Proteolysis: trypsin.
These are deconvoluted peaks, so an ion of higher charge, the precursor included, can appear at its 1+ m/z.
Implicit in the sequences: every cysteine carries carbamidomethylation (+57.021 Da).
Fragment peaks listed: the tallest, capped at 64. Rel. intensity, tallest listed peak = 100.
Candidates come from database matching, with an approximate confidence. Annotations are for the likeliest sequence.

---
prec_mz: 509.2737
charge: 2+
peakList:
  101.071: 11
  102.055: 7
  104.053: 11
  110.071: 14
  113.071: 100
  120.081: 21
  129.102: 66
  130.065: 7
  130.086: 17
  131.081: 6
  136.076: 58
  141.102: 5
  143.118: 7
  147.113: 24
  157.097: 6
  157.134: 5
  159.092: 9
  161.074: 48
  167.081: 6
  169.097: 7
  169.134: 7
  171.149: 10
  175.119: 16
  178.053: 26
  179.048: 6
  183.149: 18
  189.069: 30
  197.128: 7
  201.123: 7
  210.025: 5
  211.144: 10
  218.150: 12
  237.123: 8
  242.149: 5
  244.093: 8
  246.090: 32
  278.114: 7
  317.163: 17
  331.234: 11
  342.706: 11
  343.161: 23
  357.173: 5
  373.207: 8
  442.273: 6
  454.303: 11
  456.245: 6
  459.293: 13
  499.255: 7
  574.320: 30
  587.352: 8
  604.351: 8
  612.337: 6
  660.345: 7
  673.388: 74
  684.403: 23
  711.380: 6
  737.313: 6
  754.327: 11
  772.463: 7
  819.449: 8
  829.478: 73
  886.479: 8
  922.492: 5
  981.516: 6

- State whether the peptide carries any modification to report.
  No, there is none to report.

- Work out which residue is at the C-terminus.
  Lysine (K)

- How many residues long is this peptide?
  Peptide length = 10 residues.

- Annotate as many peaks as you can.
  147.113,y1 +K
218.150,y2 +A
331.234,y3 +I
459.293,y4 +Q
574.320,y5 +D
673.388,y6 +V
772.463,y7 +V
829.478,y8 +G
189.069,b2 +GM
246.090,b3 +G
129.102,y1-H2O
130.086,y1-NH3
201.123,y2-NH3
161.074,a2
343.161,int VDQ
456.245,int VDQI
101.071,Imm-Q
104.053,Imm-M

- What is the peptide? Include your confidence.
  GMGVVDQIAK (prob. 99%)

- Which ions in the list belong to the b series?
  b2 and b3.

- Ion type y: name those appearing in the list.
  y1, y2, y3, y4, y5, y6, y7 and y8.

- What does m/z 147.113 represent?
  The m/z 147.113 peak is y1, meaning the last residue (K), charge 1+.